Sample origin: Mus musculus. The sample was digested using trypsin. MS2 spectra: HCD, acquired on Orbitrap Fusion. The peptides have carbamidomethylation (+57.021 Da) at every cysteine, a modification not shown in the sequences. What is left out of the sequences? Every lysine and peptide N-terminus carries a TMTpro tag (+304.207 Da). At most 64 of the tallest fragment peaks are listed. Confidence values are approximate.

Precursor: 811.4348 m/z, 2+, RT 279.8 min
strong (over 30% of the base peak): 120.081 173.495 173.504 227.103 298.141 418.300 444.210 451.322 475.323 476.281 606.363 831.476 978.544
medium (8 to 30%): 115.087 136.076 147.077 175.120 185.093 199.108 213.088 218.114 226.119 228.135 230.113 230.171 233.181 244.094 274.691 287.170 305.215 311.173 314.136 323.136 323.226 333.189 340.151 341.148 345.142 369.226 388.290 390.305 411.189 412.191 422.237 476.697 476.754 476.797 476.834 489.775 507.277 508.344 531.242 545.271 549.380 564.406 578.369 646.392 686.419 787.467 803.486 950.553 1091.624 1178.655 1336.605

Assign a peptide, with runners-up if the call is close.
LGMPQFLSPEAQ (99%)

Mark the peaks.
imm F (120.081); y1 (147.077); y2 (218.114); internal-PEA (298.141); tag ion (305.215); internal-SPE (314.136); a1 (390.305); b1 (418.300); y4 (444.210); b2 (475.323); y5 (531.242); a3 (578.369); b3 (606.363); b5 (831.476); a6 (950.553); b6 (978.544); b7 (1091.624); b8 (1178.655)